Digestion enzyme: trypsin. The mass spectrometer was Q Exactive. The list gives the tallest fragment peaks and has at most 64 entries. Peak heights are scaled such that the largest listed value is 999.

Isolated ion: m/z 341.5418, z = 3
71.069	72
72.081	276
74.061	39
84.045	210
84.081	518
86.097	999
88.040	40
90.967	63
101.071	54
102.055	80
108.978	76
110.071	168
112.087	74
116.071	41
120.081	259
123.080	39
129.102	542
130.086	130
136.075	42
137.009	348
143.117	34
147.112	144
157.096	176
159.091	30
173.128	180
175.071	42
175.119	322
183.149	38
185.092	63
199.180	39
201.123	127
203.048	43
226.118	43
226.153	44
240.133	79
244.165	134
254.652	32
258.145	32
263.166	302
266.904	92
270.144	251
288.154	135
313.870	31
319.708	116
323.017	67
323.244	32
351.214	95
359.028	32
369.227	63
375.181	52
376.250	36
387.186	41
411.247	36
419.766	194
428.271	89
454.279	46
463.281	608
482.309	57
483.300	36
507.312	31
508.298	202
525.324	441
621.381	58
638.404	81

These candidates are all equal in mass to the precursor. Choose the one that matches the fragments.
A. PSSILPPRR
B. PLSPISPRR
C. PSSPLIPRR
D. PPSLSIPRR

A, i.e. PSSILPPRR. Matched b and y ion counts: 10 for A, 3 for B, 6 for C and 3 for D.

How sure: 99%
Explained peaks: 175.119: y1 +R, 428.271: y3 +PR, 525.324: y4 +P, 263.166: y4 2+, 638.404: y5 +L, 319.708: y5 2+, 376.250: y6 2+ +I, 419.766: y7 2+ +S, 463.281: y8 2+ +S, 185.092: b2 +PS, 411.247: y3-NH3, 507.312: y4-H2O, 508.298: y4-NH3, 254.652: y4-NH3 2+, 621.381: y5-NH3, 454.279: y8-H2O 2+, 157.096: a2, 173.128: internal-SI-CO, 175.071: internal-SS, 201.123: internal-SI, 270.144: internal-SSI-H2O, 288.154: internal-SSI, 351.214: internal-PPR, 86.097: immonium L/I, 112.087: immonium R-NH3